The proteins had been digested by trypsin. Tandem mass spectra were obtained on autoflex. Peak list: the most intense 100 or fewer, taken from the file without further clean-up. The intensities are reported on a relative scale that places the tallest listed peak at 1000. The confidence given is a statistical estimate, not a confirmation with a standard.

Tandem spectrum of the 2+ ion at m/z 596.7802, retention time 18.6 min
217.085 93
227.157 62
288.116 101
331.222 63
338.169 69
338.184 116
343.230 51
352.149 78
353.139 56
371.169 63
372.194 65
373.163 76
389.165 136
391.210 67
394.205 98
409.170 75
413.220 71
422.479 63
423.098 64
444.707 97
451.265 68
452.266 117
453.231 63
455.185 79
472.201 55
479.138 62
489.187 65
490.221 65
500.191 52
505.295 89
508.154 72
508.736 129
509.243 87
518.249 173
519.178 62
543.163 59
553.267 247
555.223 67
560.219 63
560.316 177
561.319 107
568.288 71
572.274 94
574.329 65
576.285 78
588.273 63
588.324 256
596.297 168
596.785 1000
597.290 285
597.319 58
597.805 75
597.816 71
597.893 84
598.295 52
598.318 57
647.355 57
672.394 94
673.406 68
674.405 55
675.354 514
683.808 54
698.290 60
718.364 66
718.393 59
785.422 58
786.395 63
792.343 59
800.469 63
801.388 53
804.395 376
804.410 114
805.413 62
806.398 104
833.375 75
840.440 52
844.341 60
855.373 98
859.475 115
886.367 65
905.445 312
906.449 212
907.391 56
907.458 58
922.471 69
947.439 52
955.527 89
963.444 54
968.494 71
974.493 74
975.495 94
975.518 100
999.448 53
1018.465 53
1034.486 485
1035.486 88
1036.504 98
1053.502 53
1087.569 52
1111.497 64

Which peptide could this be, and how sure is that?
SAETESHIYR (prob. 0.99)

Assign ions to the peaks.
parent(2+) 596.785
y(5) 675.354
y(8) 1034.486
y(6) 804.395
y(7) 905.445
parent(2+)+i 597.290
y(4) 588.324
y(9)(2+) 553.267
y(7)+i 906.449
b(4) 389.165
y(8)-18(2+) 508.736
y(2) 338.184
b(3) 288.116
b(8) 855.373
y(7)-17(2+) 444.707
y(8)+i 1035.486
int. TESH 455.185
y(3) 451.265
parent-17(2+) 588.273
y(6)-18 786.395
y(7)(2+) 453.231
y(7)+2i 907.458
b(5)-18 500.191

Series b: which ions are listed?
b3, b4 and b8.

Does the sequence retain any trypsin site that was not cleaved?
It has none.

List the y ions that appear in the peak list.
y2, y3, y4, y5, y6, y7, y8 and y9.